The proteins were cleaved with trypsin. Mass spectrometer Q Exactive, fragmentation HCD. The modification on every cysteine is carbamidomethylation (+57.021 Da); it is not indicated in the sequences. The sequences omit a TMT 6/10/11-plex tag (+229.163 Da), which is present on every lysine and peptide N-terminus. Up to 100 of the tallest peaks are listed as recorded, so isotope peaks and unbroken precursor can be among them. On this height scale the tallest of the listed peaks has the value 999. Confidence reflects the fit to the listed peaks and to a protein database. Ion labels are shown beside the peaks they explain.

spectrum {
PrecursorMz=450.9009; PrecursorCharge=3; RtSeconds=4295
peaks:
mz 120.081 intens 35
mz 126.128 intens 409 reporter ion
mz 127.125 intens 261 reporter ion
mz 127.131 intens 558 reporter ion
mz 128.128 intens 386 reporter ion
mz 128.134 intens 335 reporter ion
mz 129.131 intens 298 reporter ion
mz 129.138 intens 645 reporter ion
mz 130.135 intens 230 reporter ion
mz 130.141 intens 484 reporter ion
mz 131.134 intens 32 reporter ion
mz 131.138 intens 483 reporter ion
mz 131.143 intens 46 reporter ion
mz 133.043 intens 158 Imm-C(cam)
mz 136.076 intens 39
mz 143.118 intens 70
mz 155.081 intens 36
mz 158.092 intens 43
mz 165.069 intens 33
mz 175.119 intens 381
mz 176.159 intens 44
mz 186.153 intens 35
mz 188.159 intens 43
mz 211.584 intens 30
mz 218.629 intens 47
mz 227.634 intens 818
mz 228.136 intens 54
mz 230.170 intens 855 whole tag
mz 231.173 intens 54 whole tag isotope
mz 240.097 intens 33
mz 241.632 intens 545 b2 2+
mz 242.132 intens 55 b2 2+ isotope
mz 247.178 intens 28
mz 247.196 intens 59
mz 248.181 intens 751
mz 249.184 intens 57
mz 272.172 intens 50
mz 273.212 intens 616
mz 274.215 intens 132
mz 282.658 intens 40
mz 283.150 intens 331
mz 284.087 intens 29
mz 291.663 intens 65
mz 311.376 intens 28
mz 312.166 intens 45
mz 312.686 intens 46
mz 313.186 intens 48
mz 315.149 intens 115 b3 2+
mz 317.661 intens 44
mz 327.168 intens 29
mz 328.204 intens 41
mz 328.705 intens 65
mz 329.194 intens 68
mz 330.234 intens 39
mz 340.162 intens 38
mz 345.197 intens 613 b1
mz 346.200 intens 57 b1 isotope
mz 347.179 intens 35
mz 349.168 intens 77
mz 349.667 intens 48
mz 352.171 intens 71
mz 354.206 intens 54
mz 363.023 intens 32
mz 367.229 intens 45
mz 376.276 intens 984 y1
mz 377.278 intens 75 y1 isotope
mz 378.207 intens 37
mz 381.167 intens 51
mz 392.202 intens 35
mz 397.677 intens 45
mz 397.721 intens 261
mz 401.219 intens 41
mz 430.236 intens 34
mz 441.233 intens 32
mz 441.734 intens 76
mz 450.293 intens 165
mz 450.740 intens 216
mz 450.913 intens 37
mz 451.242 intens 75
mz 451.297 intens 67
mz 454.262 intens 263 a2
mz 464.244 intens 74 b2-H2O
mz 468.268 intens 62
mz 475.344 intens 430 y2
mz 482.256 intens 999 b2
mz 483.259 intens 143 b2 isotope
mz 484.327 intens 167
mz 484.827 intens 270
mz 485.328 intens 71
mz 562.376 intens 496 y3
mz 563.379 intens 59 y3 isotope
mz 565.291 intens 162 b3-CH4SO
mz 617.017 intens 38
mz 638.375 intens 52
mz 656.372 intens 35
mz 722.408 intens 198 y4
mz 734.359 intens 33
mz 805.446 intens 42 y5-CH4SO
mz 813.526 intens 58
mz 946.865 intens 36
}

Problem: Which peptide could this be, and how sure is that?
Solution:
1. DHM(+15.99)CSVK 0.99

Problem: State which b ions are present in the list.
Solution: b1, b2 and b3.

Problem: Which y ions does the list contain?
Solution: y1, y2, y3 and y4.

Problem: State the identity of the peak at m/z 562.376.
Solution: Ion: y3. m/z: 562.376. Corresponds to the last 3 residues (SVK), charge 1+.